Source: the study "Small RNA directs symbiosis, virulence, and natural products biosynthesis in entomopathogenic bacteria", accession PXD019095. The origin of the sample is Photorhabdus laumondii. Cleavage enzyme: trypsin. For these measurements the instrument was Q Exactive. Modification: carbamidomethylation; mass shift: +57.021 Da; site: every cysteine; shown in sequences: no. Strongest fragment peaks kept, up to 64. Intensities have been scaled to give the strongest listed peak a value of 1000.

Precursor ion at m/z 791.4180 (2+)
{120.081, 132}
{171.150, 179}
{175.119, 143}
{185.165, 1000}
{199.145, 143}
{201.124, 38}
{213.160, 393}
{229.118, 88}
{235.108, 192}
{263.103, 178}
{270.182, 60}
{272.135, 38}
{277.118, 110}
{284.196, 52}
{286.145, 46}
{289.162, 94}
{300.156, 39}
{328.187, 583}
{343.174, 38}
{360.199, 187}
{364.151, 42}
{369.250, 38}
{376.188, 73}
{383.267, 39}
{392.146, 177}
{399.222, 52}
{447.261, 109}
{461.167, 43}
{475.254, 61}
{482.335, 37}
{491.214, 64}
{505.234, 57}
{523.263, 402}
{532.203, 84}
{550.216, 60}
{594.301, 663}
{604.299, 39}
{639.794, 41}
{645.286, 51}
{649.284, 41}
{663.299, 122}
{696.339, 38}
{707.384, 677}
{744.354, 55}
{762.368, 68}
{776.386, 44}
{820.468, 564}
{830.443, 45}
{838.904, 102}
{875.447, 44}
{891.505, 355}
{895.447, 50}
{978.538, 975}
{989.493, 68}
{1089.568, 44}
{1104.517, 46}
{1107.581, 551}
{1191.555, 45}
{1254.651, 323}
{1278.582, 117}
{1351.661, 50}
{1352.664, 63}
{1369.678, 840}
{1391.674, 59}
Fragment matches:
- y1, 175.119
- y2, 289.162
- y3, 360.199
- y4, 523.263
- y5, 594.301
- y6, 707.384
- y7, 820.468
- y8, 891.505
- y9, 978.538
- y10, 1107.581
- y11, 1254.651
- y12, 1369.678
- b2, 213.160
- b3, 328.187
- b4, 475.254
- b5, 604.299
- b7, 762.368
- b8, 875.447
- y2-NH3, 272.135
- y3-NH3, 343.174
- y10-H2O, 1089.568
- y12-H2O, 1351.661
- b7-H2O, 744.354
- a2, 185.165
- a4, 447.261
- internal ID-CO, 201.124
- internal ID, 229.118
- internal AY, 235.108
- internal DF, 263.103
- internal FE, 277.118
- internal FES, 364.151
- internal ALLA, 369.250
- internal IDF, 376.188
- internal DFE, 392.146
- internal IDFE, 505.234
- immonium F, 120.081
- y12-H2O+i, 1352.664
Peptide: VIDFESALLAYANR
Chance of being right: 99%
Molecular formula: C72H112N18O22 | Calculated mass: 1580.8199 Da | Precursor mass error: +1.0 ppm | Share of listed intensity explained: 84% | Backbone bonds with an ion: 12 of 13 | Source protein: ATP synthase subunit alpha (atpA, Q7NA92) | Residues: 464-477 | Protein's organism: Photorhabdus laumondii | Measured neutral mass: 1580.821 Da | Residues whose order the peaks leave open: V1-I2